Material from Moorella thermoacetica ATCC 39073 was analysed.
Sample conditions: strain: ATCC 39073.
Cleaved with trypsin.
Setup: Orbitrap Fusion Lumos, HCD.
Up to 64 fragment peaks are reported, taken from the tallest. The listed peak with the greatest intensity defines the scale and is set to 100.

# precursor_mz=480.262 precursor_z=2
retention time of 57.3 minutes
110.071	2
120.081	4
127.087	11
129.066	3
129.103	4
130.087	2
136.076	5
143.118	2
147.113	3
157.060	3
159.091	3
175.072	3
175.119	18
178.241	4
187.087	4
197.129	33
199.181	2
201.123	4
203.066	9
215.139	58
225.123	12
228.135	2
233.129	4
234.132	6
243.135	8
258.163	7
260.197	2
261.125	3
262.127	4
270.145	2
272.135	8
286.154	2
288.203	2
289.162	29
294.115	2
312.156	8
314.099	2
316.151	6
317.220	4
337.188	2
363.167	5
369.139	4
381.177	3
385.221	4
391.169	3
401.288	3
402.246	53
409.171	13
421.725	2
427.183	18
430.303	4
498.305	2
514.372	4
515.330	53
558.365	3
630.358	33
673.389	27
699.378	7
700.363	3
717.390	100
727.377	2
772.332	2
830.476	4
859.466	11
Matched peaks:
175.119  y1 +R
289.162  y2 +N
402.246  y3 +L
515.330  y4 +L
630.358  y5 +D
717.390  y6 +S
830.476  y7 +L
243.135  b2 +EL
272.135  y2-17
385.221  y3-17
498.305  y4-17
699.378  y6-18
700.363  y6-17
225.123  b2-18
312.156  b3-18
427.183  b4-18
215.139  a2
175.072  internal-SD-28
201.123  internal-LS
203.066  internal-SD
228.135  internal-LN
316.151  internal-LSD
Shortlist:
1. ELSDLLNR, firm, 99%
Modifications: none
Molecular formula: C40H70N12O15
Calculated monoisotopic mass: 958.5084 Da
Order not fixed by the main ion series: none